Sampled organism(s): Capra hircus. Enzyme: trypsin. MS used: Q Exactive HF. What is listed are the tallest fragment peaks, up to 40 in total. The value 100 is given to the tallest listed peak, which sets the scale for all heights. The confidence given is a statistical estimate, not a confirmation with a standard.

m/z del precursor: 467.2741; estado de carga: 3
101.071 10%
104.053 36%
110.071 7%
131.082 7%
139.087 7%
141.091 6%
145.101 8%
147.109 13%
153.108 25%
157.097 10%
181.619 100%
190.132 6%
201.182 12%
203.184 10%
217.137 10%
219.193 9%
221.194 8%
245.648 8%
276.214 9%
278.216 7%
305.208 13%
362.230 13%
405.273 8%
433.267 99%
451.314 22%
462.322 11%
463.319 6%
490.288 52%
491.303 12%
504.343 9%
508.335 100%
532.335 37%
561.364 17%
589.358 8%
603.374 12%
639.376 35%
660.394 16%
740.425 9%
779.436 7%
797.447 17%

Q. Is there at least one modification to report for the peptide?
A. Yes. What should be reported: an iTRAQ 8-plex tag on the N-terminus, carbamidomethylation on M6 and an iTRAQ 8-plex tag on K7.

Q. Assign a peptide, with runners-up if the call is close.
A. [+304.2054]-QVAGTM[+57.0215]K[+304.2054] (probable, 90%)

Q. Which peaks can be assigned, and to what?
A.
451.31  y1
639.38  y2
740.43  y3
797.45  y4
433.27  b1
532.34  b2
603.37  b3
660.39  b4
779.44  y4-H2O
405.27  a1
504.34  a2
101.07  immonium Q
104.05  immonium M
305.21  whole tag

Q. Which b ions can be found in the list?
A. b1, b2, b3 and b4.

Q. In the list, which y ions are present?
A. y1, y2, y3 and y4.

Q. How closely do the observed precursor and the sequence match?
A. Using the theoretical m/z of 467.2778, one obtains an error of -7.8 ppm.

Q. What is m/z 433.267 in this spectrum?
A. Assignment for m/z 433.267: b1, i.e. the first residue (Q), charge 1+.